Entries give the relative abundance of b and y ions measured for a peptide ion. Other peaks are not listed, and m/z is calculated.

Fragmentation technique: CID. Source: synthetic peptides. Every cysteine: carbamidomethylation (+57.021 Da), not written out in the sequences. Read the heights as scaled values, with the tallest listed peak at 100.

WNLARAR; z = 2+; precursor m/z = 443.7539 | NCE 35
mass=301.130, height=100 [b2]
mass=350.714, height=82 [y6(2+)]
mass=175.119, height=79 [y1]
mass=712.389, height=79 [b6]
mass=586.378, height=76 [y5]
mass=473.294, height=68 [y4]
mass=293.693, height=62 [y5(2+)]
mass=641.352, height=56 [b5]
mass=414.214, height=51 [b3]
mass=246.156, height=44 [y2]
mass=700.421, height=40 [y6]
mass=402.257, height=19 [y3]
mass=237.151, height=6 [y4(2+)]
mass=485.251, height=5 [b4]
mass=321.180, height=4 [b5(2+)]

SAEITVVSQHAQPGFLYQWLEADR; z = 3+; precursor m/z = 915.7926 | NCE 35
mass=747.872, height=100 [y12(2+)]
mass=1251.633, height=27 [b12]
mass=1193.595, height=18 [y9]
mass=1494.738, height=15 [y12]
mass=1080.511, height=15 [y8]
mass=1128.576, height=14 [b20(2+)]
mass=490.226, height=12 [y4]
mass=789.389, height=11 [y6]
mass=1123.574, height=10 [b11]
mass=776.891, height=8 [b15(2+)]
mass=1072.034, height=8 [b19(2+)]
mass=626.320, height=8 [b12(2+)]
mass=1023.495, height=8 [y17(2+)]
mass=979.979, height=7 [y16(2+)]
mass=1229.629, height=7 [y21(2+)]
mass=603.310, height=7 [y5]
mass=1228.616, height=6 [b22(2+)]
mass=601.319, height=4 [b6]
mass=700.388, height=4 [b7]
mass=1173.087, height=4 [y20(2+)]
mass=787.420, height=3 [b8]
mass=361.183, height=3 [y3]
mass=1286.129, height=2 [b23(2+)]
mass=502.251, height=2 [b5]
mass=1052.537, height=2 [b10]
mass=401.203, height=2 [b4]
mass=674.846, height=2 [b13(2+)]
mass=703.357, height=2 [b14(2+)]
mass=978.994, height=2 [b18(2+)]
mass=1122.563, height=2 [y19(2+)]
mass=1397.685, height=2 [y11]
mass=540.759, height=2 [y8(2+)]
mass=597.301, height=1 [y9(2+)]
mass=302.158, height=1 [y5(2+)]
mass=847.420, height=1 [y14(2+)]
mass=670.835, height=1 [y10(2+)]
mass=1340.663, height=1 [y10]
mass=288.119, height=1 [b3]
mass=290.146, height=1 [y2]
mass=1552.775, height=1 [b15]
mass=562.291, height=1 [b11(2+)]
mass=459.227, height=1 [y7(2+)]
mass=526.772, height=1 [b10(2+)]
mass=1405.707, height=1 [b14]
mass=1348.686, height=1 [b13]
mass=1622.796, height=1 [y13]
mass=1830.892, height=1 [y15]
mass=1665.859, height=1 [b16]
mass=1329.669, height=1 [y23(2+)]
mass=1956.981, height=1 [b18]

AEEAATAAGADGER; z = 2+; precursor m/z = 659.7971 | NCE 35
mass=604.269, height=100 [y6]
mass=675.306, height=81 [y7]
mass=847.390, height=53 [y9]
mass=476.210, height=44 [y4]
mass=746.343, height=42 [y8]
mass=715.326, height=40 [b8]
mass=644.289, height=31 [b7]
mass=843.384, height=25 [b10]
mass=547.247, height=23 [y5]
mass=918.428, height=19 [y10]
mass=472.204, height=17 [b5]
mass=573.251, height=16 [b6]
mass=772.347, height=14 [b9]
mass=989.465, height=9 [y11]
mass=330.130, height=8 [b3]
mass=401.167, height=7 [b4]
mass=559.757, height=7 [y12(2+)]
mass=361.183, height=5 [y3]
mass=1144.475, height=3 [b13]
mass=1015.433, height=3 [b12]
mass=304.162, height=3 [y2]
mass=201.087, height=3 [b2]
mass=1118.507, height=3 [y12]
mass=958.411, height=3 [b11]
mass=495.236, height=1 [y11(2+)]
mass=624.279, height=1 [y13(2+)]
mass=338.156, height=1 [y7(2+)]
mass=424.199, height=1 [y9(2+)]

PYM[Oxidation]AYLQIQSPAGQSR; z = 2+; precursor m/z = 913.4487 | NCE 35
mass=702.353, height=100 [y7]
mass=615.321, height=71 [y6]
mass=830.411, height=65 [y8]
mass=1071.554, height=54 [y10]
mass=943.496, height=51 [y9]
mass=1124.544, height=50 [b9]
mass=1184.638, height=44 [y11]
mass=996.486, height=44 [b8]
mass=883.402, height=39 [b7]
mass=1211.577, height=35 [b10]
mass=755.343, height=34 [b6]
mass=642.259, height=22 [b5]
mass=1347.702, height=18 [y12]
mass=1418.739, height=17 [y13]
mass=408.159, height=12 [b3]
mass=1564.746, height=8 [b14]
mass=447.231, height=8 [y4]
mass=479.196, height=8 [b4]
mass=1379.666, height=8 [b12]
mass=864.922, height=6 [y15(2+)]
mass=783.391, height=5 [y14(2+)]
mass=518.268, height=3 [y5]
mass=1565.774, height=3 [y14]
mass=1651.778, height=3 [b15]
mass=390.210, height=1 [y3]
mass=1308.629, height=1 [b11]
mass=262.151, height=1 [y2]
mass=415.709, height=1 [y8(2+)]
mass=674.354, height=1 [y12(2+)]
mass=472.251, height=1 [y9(2+)]
mass=261.123, height=1 [b2]
mass=536.281, height=1 [y10(2+)]

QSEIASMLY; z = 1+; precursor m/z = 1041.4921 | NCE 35
mass=860.418, height=100 [b8]
mass=747.334, height=41 [b7]
mass=616.294, height=9 [b6]
mass=529.262, height=9 [b5]
mass=697.359, height=7 [y6]
mass=458.225, height=7 [b4]
mass=584.275, height=6 [y5]
mass=513.238, height=5 [y4]
mass=826.401, height=3 [y7]
mass=345.140, height=2 [b3]
mass=426.206, height=1 [y3]
mass=295.165, height=1 [y2]
mass=913.434, height=1 [y8]

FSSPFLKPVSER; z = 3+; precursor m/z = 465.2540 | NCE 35
mass=580.327, height=100 [y10(2+)]
mass=536.811, height=41 [y9(2+)]
mass=623.843, height=25 [y11(2+)]
mass=358.208, height=15 [y6(2+)]
mass=235.108, height=12 [b2]
mass=488.285, height=8 [y8(2+)]
mass=587.315, height=7 [y5]
mass=304.162, height=7 [y2]
mass=566.261, height=6 [b5]
mass=294.161, height=5 [y5(2+)]
mass=391.194, height=2 [y3]
mass=175.119, height=2 [y1]
mass=679.345, height=1 [b6]
mass=414.751, height=1 [y7(2+)]
mass=715.410, height=1 [y6]
mass=452.750, height=1 [b8(2+)]
mass=807.440, height=1 [b7]
mass=322.140, height=1 [b3]
mass=610.322, height=1 [b11(2+)]
mass=490.262, height=1 [y4]
mass=419.193, height=1 [b4]
mass=404.224, height=1 [b7(2+)]
mass=502.284, height=1 [b9(2+)]
mass=828.494, height=1 [y7]
mass=196.100, height=1 [y3(2+)]
mass=1072.615, height=1 [y9]
mass=904.493, height=1 [b8]

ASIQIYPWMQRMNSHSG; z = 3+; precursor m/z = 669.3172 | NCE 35
mass=747.324, height=100 [y12(2+)]
mass=803.866, height=77 [y13(2+)]
mass=867.896, height=70 [y14(2+)]
mass=513.303, height=9 [b5]
mass=924.438, height=9 [y15(2+)]
mass=632.246, height=5 [y6]
mass=400.219, height=5 [b4]
mass=458.706, height=2 [y8(2+)]
mass=272.160, height=2 [b3]
mass=916.405, height=2 [y8]
mass=524.227, height=2 [y9(2+)]
mass=1047.446, height=1 [y9]
mass=501.205, height=1 [y5]
mass=853.911, height=1 [b14(2+)]
mass=922.440, height=1 [b15(2+)]
mass=959.499, height=1 [b8]
mass=773.419, height=1 [b7]
mass=788.347, height=1 [y7]
mass=1090.539, height=1 [b9]
mass=394.677, height=1 [y7(2+)]
mass=387.162, height=1 [y4]
mass=300.130, height=1 [y3]
mass=810.395, height=1 [b13(2+)]
mass=967.954, height=1 [y16(2+)]
mass=687.853, height=1 [b11(2+)]
mass=753.373, height=1 [b12(2+)]
mass=1330.578, height=1 [y11]
mass=251.106, height=1 [y5(2+)]
mass=676.366, height=1 [b6]
mass=1233.525, height=1 [y10]
mass=1218.598, height=1 [b10]

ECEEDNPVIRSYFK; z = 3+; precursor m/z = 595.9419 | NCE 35
mass=748.873, height=100 [y12(2+)]
mass=619.830, height=87 [y10(2+)]
mass=684.351, height=73 [y11(2+)]
mass=562.317, height=42 [y9(2+)]
mass=505.295, height=25 [y8(2+)]
mass=350.692, height=6 [y5(2+)]
mass=544.277, height=4 [y4]
mass=874.288, height=3 [b7]
mass=407.235, height=2 [y6(2+)]
mass=456.769, height=2 [y7(2+)]
mass=457.245, height=2 [y3]
mass=290.081, height=2 [b2]
mass=419.123, height=2 [b3]
mass=548.166, height=1 [b4]
mass=663.193, height=1 [b5]
mass=820.357, height=1 [b13(2+)]
mass=621.775, height=1 [b10(2+)]
mass=229.126, height=1 [y3(2+)]
mass=294.181, height=1 [y2]
mass=700.378, height=1 [y5]
mass=777.236, height=1 [b6]
mass=973.357, height=1 [b8]
mass=665.291, height=1 [b11(2+)]
mass=813.462, height=1 [y6]
mass=1009.583, height=1 [y8]
mass=1329.574, height=1 [b11]
mass=1242.542, height=1 [b10]

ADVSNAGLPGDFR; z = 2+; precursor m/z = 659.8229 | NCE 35
mass=591.289, height=100 [y5]
mass=728.357, height=36 [b8]
mass=761.394, height=31 [y7]
mass=558.252, height=11 [b6]
mass=832.431, height=9 [y8]
mass=704.373, height=7 [y6]
mass=322.187, height=7 [y2]
mass=946.474, height=5 [y9]
mass=1033.506, height=5 [y10]
mass=997.458, height=5 [b11]
mass=566.791, height=5 [y11(2+)]
mass=487.215, height=2 [b5]
mass=615.273, height=2 [b7]
mass=882.432, height=2 [b10]
mass=494.236, height=2 [y4]
mass=517.257, height=1 [y10(2+)]
mass=373.172, height=1 [b4]
mass=825.410, height=1 [b9]
mass=1144.527, height=1 [b12]
mass=286.140, height=1 [b3]
mass=624.304, height=1 [y12(2+)]
mass=437.214, height=1 [y3]
mass=473.741, height=1 [y9(2+)]
mass=416.719, height=1 [y8(2+)]
mass=1132.575, height=1 [y11]
mass=381.201, height=1 [y7(2+)]
mass=187.071, height=1 [b2]